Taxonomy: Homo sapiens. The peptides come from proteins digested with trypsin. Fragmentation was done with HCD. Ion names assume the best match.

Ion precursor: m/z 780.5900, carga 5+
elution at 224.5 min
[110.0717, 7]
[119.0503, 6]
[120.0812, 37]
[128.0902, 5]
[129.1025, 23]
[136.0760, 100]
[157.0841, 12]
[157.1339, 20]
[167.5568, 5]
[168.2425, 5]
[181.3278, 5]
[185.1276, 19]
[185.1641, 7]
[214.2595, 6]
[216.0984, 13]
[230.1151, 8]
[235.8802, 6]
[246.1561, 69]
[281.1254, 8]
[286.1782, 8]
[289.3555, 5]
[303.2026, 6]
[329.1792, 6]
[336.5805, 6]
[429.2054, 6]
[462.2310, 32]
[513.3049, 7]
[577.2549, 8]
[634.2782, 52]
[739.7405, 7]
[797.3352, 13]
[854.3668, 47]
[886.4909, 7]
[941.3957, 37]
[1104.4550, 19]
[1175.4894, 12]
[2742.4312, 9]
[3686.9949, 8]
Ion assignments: imm. Y = 136.0760; y2 = 246.1561; y6 = 634.2782; y8 = 854.3668; y9 = 941.3957; y4 = 462.2310; a2 = 157.1339; y10 = 1104.4550; b2 = 185.1276; SQ internal = 216.0984; y7 = 797.3352; y11 = 1175.4894; TQ internal = 230.1151; y5 = 577.2549; b3 = 286.1782; b5 = 513.3049; TQV internal = 329.1792
Call: ALTQVLSQAN[+0.9840]TGGVQSTLLLNNEGSLLAYSGYGDTDAR
Certainty: 0.20
Close rivals: ALTQVLSQANTGGVQSTLLLNN[+0.9840]EGSLLAYSGYGDTDAR (0.20); ALTQVLSQANTGGVQSTLLLN[+0.9840]NEGSLLAYSGYGDTDAR (0.20); ALTQVLSQ[+0.9840]ANTGGVQSTLLLNNEGSLLAYSGYGDTDAR (0.10)
The site of the modification is ambiguous.
Neutral mass: 3897.914 Da